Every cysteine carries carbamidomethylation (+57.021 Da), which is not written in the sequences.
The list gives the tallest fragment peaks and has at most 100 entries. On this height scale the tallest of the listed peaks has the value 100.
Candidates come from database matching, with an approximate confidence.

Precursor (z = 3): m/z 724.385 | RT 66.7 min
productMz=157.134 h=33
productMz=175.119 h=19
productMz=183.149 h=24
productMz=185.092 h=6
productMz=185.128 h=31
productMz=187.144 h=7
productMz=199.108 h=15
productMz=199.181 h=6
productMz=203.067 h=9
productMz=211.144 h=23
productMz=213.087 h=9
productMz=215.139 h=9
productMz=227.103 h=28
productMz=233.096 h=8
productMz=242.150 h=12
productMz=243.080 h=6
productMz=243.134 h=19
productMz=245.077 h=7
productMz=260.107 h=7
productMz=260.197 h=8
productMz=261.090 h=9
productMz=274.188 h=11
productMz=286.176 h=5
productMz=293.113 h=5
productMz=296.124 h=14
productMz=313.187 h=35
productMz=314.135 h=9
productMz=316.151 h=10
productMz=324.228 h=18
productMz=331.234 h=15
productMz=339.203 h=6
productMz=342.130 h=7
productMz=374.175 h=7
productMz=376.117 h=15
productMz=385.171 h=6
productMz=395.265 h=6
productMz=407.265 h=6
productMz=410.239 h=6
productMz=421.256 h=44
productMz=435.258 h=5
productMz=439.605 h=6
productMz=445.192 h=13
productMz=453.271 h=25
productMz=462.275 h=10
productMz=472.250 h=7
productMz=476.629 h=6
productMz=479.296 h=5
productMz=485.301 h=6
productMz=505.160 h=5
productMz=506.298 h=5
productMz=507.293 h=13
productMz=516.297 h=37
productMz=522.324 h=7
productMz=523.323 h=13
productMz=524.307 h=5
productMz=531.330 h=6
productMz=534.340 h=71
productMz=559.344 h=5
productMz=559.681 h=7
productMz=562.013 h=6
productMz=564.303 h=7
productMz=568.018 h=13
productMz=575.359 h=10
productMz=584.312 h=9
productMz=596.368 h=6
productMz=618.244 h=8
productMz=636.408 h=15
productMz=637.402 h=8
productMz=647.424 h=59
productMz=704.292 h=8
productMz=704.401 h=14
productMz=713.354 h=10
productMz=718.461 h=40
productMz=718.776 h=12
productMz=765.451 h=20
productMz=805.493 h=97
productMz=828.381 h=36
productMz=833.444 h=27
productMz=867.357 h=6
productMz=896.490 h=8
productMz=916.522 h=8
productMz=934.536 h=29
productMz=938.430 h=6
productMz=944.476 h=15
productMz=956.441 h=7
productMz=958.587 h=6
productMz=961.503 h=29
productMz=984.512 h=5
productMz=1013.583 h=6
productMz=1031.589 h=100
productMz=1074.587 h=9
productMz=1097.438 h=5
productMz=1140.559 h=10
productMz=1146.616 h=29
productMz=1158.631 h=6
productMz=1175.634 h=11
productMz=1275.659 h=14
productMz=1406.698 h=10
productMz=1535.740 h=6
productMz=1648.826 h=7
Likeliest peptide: ALQPILEMEDPESAIIFVR
P(correct): 0.99
Molecular formula: C98H159N23O30S; Monoisotopic mass: 2170.1344 Da; Matched intensity: 72%; Cleavages seen: 17 of 18; From protein: RNA helicase CrhR (crhR, Q55804); Position in protein: 235-253; Organism: Synechocystis sp.; Observed mass: 2170.133 Da
Peaks accounted for: y1 175.119, y2 274.188, y3 421.256, y4 534.340, y5 647.424, y6 718.461, y7 805.493, y8 934.536, y9 1031.589, y9 2+ 516.297, y10 1146.616, y11 1275.659, y12 1406.698, y13 1535.740, y14 1648.826, b2 185.128, b3 313.187, b4 410.239, b5 523.323, b6 636.408, b7 765.451, b8 896.490, b10 1140.559, y8-H2O 916.522, y9-H2O 1013.583, y9-H2O 2+ 507.293, b5-NH3 506.298, a2 157.134, internal PI-CO 183.149, internal DP-CO 185.092, internal PE-CO 199.108, internal PI 211.144, internal DP 213.087, internal LE-CO 215.139, internal PE 227.103, internal EM-CO 233.096, internal LQ 242.150, internal EM-H2O 243.080, internal LE 243.134, internal ED 245.077, internal EM 261.090, internal PES-H2O 296.124, internal PES 314.135, internal PIL 324.228, internal LQP 339.203, internal EDP 342.130, internal LEM 374.175, internal MED 376.117, internal PESA 385.171, internal PILE 453.271, internal EMED 505.160, internal PILEM 584.312, internal PILEME 713.354

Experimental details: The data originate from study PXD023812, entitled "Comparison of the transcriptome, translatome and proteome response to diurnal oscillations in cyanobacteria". The biological material was derived from Synechocystis sp. PCC 6803 substr. GT-I. Conditions of this sample: strain: PCC 6803 substrain GT-I; material: cells; medium: BG-11; setting: turbidostat photobioreactor, artificial day-night light regime, 7% CO2. Cleaved with trypsin. Data were collected with HCD fragmentation on Q Exactive HF.